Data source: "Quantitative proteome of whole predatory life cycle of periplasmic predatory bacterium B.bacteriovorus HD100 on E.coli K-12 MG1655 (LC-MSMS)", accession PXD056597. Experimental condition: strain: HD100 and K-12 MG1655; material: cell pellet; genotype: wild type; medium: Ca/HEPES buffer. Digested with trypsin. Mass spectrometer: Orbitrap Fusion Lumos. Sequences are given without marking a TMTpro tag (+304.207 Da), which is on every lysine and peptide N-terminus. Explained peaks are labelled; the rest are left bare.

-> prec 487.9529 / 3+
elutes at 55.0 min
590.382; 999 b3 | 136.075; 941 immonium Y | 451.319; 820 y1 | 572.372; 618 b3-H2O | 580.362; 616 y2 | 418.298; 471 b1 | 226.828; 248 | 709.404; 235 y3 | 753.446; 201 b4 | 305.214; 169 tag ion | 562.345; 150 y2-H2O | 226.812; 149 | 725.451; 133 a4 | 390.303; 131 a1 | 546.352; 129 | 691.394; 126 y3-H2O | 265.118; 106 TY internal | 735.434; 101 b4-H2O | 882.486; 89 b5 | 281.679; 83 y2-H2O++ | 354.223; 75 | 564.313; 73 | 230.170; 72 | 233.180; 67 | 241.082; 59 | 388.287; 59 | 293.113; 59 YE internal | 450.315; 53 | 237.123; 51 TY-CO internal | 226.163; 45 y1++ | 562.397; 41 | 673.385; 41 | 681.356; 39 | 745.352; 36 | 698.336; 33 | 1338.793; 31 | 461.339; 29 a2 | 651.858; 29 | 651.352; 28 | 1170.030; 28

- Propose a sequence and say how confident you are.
  LATYEEK
ID confidence: very likely